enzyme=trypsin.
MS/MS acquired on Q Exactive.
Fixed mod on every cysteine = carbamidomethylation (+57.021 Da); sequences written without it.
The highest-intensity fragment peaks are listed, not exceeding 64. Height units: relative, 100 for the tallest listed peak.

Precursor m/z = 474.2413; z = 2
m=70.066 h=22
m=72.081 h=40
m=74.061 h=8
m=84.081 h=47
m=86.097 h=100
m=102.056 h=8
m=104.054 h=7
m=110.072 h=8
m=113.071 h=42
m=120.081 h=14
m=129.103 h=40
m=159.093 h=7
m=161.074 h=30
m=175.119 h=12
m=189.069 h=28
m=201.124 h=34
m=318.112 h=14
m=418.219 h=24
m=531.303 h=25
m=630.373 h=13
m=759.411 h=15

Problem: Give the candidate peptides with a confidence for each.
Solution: GMEVIGWR [99%]

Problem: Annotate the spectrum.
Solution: 175.119 -> y1 +R; 418.219 -> y3 +GW; 531.303 -> y4 +I; 630.373 -> y5 +V; 759.411 -> y6 +E; 189.069 -> b2 +GM; 318.112 -> b3 +E; 161.074 -> a2; 72.081 -> immonium V; 86.097 -> immonium L/I; 102.056 -> immonium E; 104.054 -> immonium M; 159.093 -> immonium W

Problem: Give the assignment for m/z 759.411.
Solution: The peak at m/z 759.411 is y6: the last 6 residues (EVIGWR), charge 1+.

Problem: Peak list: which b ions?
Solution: b2 and b3.

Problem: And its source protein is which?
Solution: glutamate synthase (ferredoxin) (THAPSDRAFT_29861, B8CBI7, Thalassiosira pseudonana), residues 113 to 120.